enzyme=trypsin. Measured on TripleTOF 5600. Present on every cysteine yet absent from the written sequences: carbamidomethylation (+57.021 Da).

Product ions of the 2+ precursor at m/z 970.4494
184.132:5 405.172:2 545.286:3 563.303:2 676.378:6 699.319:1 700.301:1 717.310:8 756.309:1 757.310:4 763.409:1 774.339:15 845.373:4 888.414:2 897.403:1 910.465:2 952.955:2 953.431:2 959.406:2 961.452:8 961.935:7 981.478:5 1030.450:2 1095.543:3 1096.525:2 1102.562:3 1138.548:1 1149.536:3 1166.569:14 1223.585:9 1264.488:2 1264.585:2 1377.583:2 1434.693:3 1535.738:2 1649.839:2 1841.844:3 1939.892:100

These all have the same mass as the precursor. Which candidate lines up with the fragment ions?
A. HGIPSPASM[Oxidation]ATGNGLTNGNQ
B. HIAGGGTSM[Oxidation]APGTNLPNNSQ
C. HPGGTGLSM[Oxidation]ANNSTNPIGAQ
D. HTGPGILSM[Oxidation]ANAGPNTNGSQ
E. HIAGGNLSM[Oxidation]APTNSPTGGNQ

HTGPGILSM[Oxidation]ANAGPNTNGSQ, choice D. Match counts for b and y ions: 1 for A, 1 for B, 1 for C, 17 for D and 3 for E.

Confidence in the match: 99%
Labelled peaks: 405.172 y(4), 545.286 b(6)-H2O, 563.303 b(6), 676.378 b(7), 699.319 y(7)-H2O, 700.301 y(7)-NH3, 717.310 y(7), 757.310 y(8)-NH3, 763.409 b(8), 774.339 y(8), 845.373 y(9), 888.414 b(19)-H2O++, 897.403 b(19)++, 959.406 y(10), 961.452 precursor-H2O++, 961.935 precursor-NH3++, 981.478 b(10), 1030.450 y(11), 1095.543 b(11), 1102.562 b(12)-CH4SO, 1149.536 b(12)-NH3, 1166.569 b(12), 1223.585 b(13), 1377.583 y(14), 1434.693 b(15), 1535.738 b(16), 1939.892 precursor